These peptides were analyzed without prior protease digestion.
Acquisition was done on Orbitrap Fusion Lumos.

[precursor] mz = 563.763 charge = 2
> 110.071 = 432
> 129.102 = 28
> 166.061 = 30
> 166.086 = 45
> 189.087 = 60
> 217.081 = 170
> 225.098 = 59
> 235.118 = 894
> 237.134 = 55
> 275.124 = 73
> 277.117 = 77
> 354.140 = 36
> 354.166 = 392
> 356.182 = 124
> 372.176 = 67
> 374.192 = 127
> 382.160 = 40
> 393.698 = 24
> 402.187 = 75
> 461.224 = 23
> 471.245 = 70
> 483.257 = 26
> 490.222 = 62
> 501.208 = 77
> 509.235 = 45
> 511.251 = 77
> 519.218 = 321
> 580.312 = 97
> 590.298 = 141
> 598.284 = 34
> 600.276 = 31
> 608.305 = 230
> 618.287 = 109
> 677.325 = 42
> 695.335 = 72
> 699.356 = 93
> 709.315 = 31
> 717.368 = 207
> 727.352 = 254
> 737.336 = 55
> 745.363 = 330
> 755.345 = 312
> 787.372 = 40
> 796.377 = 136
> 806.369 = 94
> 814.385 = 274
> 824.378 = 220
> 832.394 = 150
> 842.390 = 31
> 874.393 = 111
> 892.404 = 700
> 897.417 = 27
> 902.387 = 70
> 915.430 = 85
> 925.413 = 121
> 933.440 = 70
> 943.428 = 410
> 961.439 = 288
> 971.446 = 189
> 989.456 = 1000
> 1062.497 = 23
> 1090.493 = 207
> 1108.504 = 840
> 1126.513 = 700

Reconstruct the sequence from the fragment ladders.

Precursor at m/z 563.763 and 2+, hence neutral mass 1125.511 Da.

Reading from the C-terminal end, the y series starts at water plus a proton (19.018):
y1 166.086: +147.068 = F
y3 382.160: +216.074 = a gap that could be D + T, or E + S
y4 519.218: +137.058 = H
y5 618.287: +99.069 = V
y6 755.345: +137.058 = H
y7 892.404: +137.059 = H
y8 989.456: +97.052 = P
Last y ion to whole peptide (MH+): 137.06 = H

b series read N-terminus first; origin at a proton (1.007):
b2 235.118: +234.111 = a gap that could be A + Y, or F + S, or H + P
b3 372.176: +137.058 = H
b4 509.235: +137.059 = H
b5 608.305: +99.070 = V
b6 745.363: +137.058 = H
b7 832.394: +87.031 = S
b8 961.439: +129.045 = E
Gap from the last b ion to MH+ - H2O: 147.07 = F

The peptide that matches is HPHHVHSEF, with a calculated mass of 1125.510 Da.

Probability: 0.99
Peak annotations: 989.456 -> y8, 235.118 -> b2, 1126.513 -> precursor, 892.404 -> y7, 110.071 -> imm. H, 943.428 -> b8-H2O, 354.166 -> b3-H2O, 745.363 -> b6, 519.218 -> y4, 755.345 -> y6, 961.439 -> b8, 814.385 -> b7-H2O, 727.352 -> b6-H2O, 608.305 -> b5, 717.368 -> a6, 971.446 -> y8-H2O, 217.081 -> int. SE, 832.394 -> b7, 590.298 -> b5-H2O, 374.192 -> int. HHV, 874.393 -> y7-H2O, 618.287 -> y5, 580.312 -> a5, 501.208 -> y4-H2O, 511.251 -> int. HHVH, 277.117 -> y2-H2O, 275.124 -> int. HH, 695.335 -> int. PHHVHS, 471.245 -> int. PHHV, 933.440 -> a8, 372.176 -> b3, 189.087 -> int. SE-CO, 225.098 -> int. HS, 237.134 -> int. HV, 737.336 -> y6-H2O, 166.086 -> y1, 509.235 -> b4, 382.160 -> y3, 354.140 -> int. HSE, 600.276 -> y5-H2O, 461.224 -> int. HVHS